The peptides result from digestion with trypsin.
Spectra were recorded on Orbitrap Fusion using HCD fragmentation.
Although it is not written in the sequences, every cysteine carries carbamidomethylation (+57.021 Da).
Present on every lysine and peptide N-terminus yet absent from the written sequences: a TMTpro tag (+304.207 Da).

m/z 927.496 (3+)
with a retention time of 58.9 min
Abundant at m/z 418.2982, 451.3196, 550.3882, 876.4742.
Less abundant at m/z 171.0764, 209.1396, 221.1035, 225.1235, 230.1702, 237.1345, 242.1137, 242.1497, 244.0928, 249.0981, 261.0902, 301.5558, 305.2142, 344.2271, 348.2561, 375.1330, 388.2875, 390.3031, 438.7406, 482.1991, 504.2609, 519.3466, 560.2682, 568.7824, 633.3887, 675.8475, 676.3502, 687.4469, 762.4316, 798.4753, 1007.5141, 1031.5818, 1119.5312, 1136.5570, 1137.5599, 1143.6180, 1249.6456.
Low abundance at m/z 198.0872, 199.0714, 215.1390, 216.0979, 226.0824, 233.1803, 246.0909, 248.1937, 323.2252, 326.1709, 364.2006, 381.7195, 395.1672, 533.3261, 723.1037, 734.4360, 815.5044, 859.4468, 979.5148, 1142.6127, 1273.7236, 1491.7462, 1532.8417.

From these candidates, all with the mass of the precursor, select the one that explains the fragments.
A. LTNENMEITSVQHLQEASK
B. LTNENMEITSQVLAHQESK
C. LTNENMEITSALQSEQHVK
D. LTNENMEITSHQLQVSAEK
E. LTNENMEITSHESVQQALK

LTNENMEITSALQSEQHVK, choice C. Matched ions (b and y): 9 for A, 9 for B, 14 for C, 9 for D and 9 for E.

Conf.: 99%
Peak identities: y1 +K (451.3196), y2 +V (550.3882), y3 +H (687.4469), y3^2+ (344.2271), y4 +Q (815.5044), y6 +SE (1031.5818), b1 +L (418.2982), b2 +T (519.3466), b3 +N (633.3887), b4 +E (762.4316), b5 +N (876.4742), b6 +M (1007.5141), b7 +E (1136.5570), b8 +I (1249.6456), y4-NH3 (798.4753), y7-NH3 (1142.6127), b5-NH3 (859.4468), b7-NH3 (1119.5312), a1 (390.3031), a4 (734.4360), a6 (979.5148), TN-H2O internal (198.0872), HV-CO internal (209.1396), IT internal (215.1390), TN internal (216.0979), NE-H2O internal (226.0824), HV internal (237.1345), LQ internal (242.1497), NE internal (244.0928), NM internal (246.0909), ME internal (261.0902), ENM internal (375.1330), EQH internal (395.1672), SEQH internal (482.1991), tag ion (305.2142), b7 M+1 (1137.5599), y7-NH3 M+1 (1143.6180)